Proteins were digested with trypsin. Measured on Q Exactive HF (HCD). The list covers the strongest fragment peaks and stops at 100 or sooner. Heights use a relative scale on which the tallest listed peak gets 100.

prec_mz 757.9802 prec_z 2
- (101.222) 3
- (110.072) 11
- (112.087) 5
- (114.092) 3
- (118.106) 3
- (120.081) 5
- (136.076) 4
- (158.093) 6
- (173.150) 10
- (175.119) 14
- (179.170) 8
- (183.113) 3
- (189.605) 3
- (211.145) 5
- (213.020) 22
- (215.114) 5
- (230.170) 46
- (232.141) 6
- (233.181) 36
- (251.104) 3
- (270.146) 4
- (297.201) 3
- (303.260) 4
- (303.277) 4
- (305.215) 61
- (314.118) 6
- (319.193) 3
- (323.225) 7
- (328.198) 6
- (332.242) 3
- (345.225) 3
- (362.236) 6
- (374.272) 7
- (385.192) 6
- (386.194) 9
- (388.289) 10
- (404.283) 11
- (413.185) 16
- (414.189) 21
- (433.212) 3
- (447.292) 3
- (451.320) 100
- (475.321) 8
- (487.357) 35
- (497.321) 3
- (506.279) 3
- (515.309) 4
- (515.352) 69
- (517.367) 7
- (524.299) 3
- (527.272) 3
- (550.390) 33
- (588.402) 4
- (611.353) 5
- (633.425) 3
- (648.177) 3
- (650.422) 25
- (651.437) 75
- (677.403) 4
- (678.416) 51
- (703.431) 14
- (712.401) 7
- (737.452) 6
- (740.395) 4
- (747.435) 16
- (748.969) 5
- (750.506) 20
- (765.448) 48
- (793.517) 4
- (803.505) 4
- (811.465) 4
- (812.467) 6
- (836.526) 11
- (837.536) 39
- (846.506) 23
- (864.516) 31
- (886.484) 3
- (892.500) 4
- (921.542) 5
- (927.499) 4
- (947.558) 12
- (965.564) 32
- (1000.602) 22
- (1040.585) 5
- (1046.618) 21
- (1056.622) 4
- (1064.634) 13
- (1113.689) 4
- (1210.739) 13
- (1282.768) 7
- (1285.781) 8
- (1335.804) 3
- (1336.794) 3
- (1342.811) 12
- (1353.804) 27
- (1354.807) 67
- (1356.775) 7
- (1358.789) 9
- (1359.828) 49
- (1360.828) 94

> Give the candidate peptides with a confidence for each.
1. (+304.21)-PLYSVTVK(+304.21), probability 0.99

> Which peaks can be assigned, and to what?
y1 at 451.320, y3 at 651.437, b2 at 515.352, whole tag at 305.215, b3 at 678.416, b4 at 765.448, y5 at 837.536, a2 at 487.357, y2 at 550.390, b6 at 965.564, b5 at 864.516, a3 at 650.422, b5-H2O at 846.506, y6 at 1000.602, b7-H2O at 1046.618, y4 at 750.506, b4-H2O at 747.435, b7 at 1064.634, b6-H2O at 947.558, a5 at 836.526, a1 at 374.272, a4 at 737.452, precursor-H2O^2 at 748.969, y7 at 1113.689, immonium Y at 136.076, y3-H2O at 633.425, int YS at 251.104

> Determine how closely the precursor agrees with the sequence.
The calculated value is m/z 757.9755, and the resulting error is +6.2 ppm.

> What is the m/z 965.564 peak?
The signal at m/z 965.564 is annotated b6: the first 6 residues (PLYSVT), charge 1+.

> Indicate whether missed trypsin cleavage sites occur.
No.